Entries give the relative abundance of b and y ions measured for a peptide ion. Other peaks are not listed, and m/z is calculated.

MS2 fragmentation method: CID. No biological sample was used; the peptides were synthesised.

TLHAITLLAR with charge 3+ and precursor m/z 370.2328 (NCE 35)
359.24 | 100 y3
246.16 | 50 y2
472.32 | 29 y4
236.67 | 20 y4++
287.19 | 19 y5++
180.12 | 17 y3++
637.37 | 16 b6
319.19 | 16 b6++
423.24 | 15 b4
536.32 | 14 b5
432.27 | 13 b8++
352.20 | 12 b3
573.37 | 12 y5
268.66 | 11 b5++
750.45 | 11 b7
343.73 | 8 y6++
215.14 | 7 b2
447.78 | 6 y8++
175.12 | 5 y1
375.73 | 4 b7++
504.32 | 2 y9++
467.79 | 2 b9++
212.12 | 1 b4++
379.25 | 1 y7++
863.53 | 1 b8
686.46 | 1 y6
757.49 | 1 y7

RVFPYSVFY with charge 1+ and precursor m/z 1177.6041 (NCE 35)
996.53 | 100 b8
849.46 | 32 b7
922.43 | 23 y7
775.37 | 22 y6
750.39 | 21 b6
663.36 | 13 b5
403.25 | 12 b3
500.30 | 4 b4
1021.50 | 1 y8
678.31 | 1 y5
515.25 | 1 y4
329.15 | 1 y2
428.22 | 1 y3

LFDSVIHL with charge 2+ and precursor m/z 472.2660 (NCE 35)
683.37 | 100 y6
261.16 | 30 b2
568.35 | 13 y5
382.24 | 13 y3
463.22 | 11 b4
376.19 | 10 b3
830.44 | 9 y7
406.72 | 7 b7++
562.29 | 5 b5
269.16 | 5 y2
481.31 | 4 y4
415.72 | 2 y7++
812.43 | 2 b7
675.37 | 2 b6
342.19 | 1 y6++
241.16 | 1 y4++

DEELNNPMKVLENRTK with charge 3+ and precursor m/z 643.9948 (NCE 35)
843.45 | 100 y14++
778.93 | 71 y13++
722.39 | 68 y12++
608.35 | 25 y10++
665.37 | 15 y11++
760.43 | 12 y6
245.08 | 12 b2
518.30 | 12 y4
374.12 | 11 b3
892.44 | 8 b15++
715.29 | 7 b6
859.50 | 6 y7
487.20 | 5 b4
601.25 | 4 b5
536.24 | 4 b9++
841.91 | 3 b14++
1170.55 | 3 b10
380.72 | 3 y6++
943.38 | 3 b8
494.30 | 3 y8++
1071.48 | 2 b9
647.35 | 2 y5
248.16 | 2 y2
430.25 | 2 y7++
812.34 | 2 b7
324.18 | 1 y5++
987.59 | 1 y8
404.26 | 1 y3
1215.69 | 1 y10
1283.63 | 1 b11
1412.67 | 1 b12
202.63 | 1 y3++
1118.64 | 1 y9
1329.73 | 1 y11

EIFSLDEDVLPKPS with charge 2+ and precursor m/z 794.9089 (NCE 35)
428.25 | 100 y4
1161.57 | 92 b10
541.33 | 69 y5
1048.48 | 45 b9
999.50 | 24 y9
1386.72 | 16 b12
673.85 | 12 y12++
1199.62 | 9 y11
884.47 | 9 y8
331.20 | 7 y3
755.43 | 7 y7
1346.68 | 7 y12
949.41 | 7 b8
1112.58 | 6 y10
640.40 | 5 y6
705.35 | 4 b6
1258.62 | 4 b11
742.39 | 3 b13++
590.32 | 3 b5
834.39 | 2 b7
390.20 | 1 b3
477.23 | 1 b4
243.13 | 1 b2
600.31 | 1 y11++
730.39 | 1 y13++
500.25 | 1 y9++

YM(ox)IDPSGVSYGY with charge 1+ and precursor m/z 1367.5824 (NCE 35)
829.37 | 100 y8
879.39 | 89 b8
1129.49 | 78 b10
1186.51 | 33 b11
966.42 | 27 b9
944.40 | 17 y9
1204.52 | 15 y11
1057.48 | 11 y10
539.22 | 7 b4
723.30 | 7 b6
780.32 | 6 b7
732.32 | 2 y7
645.29 | 2 y6
424.19 | 1 b3
489.20 | 1 y4
588.27 | 1 y5
636.27 | 1 b5
402.17 | 1 y3

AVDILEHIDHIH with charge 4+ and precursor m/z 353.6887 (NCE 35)
414.55 | 100 y10+++
507.26 | 49 y8++
447.57 | 14 y11+++
171.11 | 11 b2
450.72 | 9 y7++
376.20 | 4 y9+++
563.80 | 4 y9++
386.20 | 3 y6++
338.51 | 2 y8+++
621.32 | 1 y10++
156.08 | 1 y1
286.14 | 1 b3
399.22 | 1 b4
203.61 | 1 y3++
257.80 | 1 y6+++
512.31 | 1 b5
317.67 | 1 y5++
406.22 | 1 y3
521.25 | 1 y4
634.33 | 1 y5
269.16 | 1 y2
419.56 | 1 b11+++
300.82 | 1 y7+++
261.13 | 1 y4++
641.35 | 1 b6
389.71 | 1 b7++
771.39 | 1 y6
136.08 | 1 y3+++
212.12 | 1 y5+++
572.29 | 1 b10++

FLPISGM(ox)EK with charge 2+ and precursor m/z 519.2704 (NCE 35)
389.19 | 100 y7++
777.38 | 56 y7
261.16 | 16 b2
567.24 | 5 y5
471.30 | 4 b4
480.21 | 3 y4
558.33 | 2 b5
890.47 | 2 y8
445.74 | 2 y8++
680.33 | 1 y6
891.43 | 1 b8
358.21 | 1 b3
615.35 | 1 b6
423.19 | 1 y3
276.16 | 1 y2
762.39 | 1 b7
147.11 | 1 y1
284.13 | 1 y5++